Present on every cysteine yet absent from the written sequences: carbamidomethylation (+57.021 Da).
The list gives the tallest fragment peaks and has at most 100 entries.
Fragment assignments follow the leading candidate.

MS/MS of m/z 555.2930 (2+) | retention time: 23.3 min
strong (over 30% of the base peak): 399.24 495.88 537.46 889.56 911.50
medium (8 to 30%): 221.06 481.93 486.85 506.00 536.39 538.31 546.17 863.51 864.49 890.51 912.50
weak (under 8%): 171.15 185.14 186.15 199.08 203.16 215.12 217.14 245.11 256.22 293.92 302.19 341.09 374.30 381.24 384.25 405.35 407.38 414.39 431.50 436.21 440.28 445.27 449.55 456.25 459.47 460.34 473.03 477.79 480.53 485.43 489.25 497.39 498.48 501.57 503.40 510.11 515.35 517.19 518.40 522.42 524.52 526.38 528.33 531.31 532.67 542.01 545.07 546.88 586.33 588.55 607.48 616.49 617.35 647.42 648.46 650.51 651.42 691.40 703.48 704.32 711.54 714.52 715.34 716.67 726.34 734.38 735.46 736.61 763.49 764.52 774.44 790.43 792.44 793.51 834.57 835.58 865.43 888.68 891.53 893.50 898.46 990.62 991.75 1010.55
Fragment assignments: 221.06 y2 +TT, 407.38 y4 +SV, 726.34 y7 +FGD, 911.50 y9 +GK, 1010.55 y10 +V, 506.00 y10^2+, 199.08 b2 +VV, 384.25 b4 +GK, 531.31 b5 +F, 703.48 b7 +GD, 790.43 b8 +S, 889.56 b9 +V, 990.62 b10 +T, 495.88 b10^2+, 203.16 y2-18, 486.85 b10-18^2+, 171.15 a2, 546.17 parent-18^2+, 704.32 b7 isotope, 890.51 b9 isotope, 912.50 y9 isotope, 991.75 b10 isotope
Call: VVGKFGDSVTT (firm, 99%)
Error: -4.5 ppm
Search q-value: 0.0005
From protein: Aconitate hydratase A (citB, P09339)
Residues: 680-690
Precursor neutral mass: 1108.571 Da
Peptide ends: one end was not made by the enzyme
Residues whose order the peaks leave open: G3-K4, G6-D7

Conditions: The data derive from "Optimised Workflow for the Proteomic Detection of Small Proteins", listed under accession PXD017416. Sample source (organism): Bacillus subtilis subsp. subtilis str. 168. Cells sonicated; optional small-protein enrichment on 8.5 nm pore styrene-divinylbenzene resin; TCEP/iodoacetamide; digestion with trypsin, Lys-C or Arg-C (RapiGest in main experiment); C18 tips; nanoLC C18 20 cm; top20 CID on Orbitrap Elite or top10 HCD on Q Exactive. Conditions of this sample: strain: 168 trp+; material: cells (intracellular proteins); extract: Arg-C digest; method: LTQ Orbitrap Elite, CID. enzyme=trypsin. Which fragmentation method? CID. Expect fragment mass errors of up to 0.5 m/z.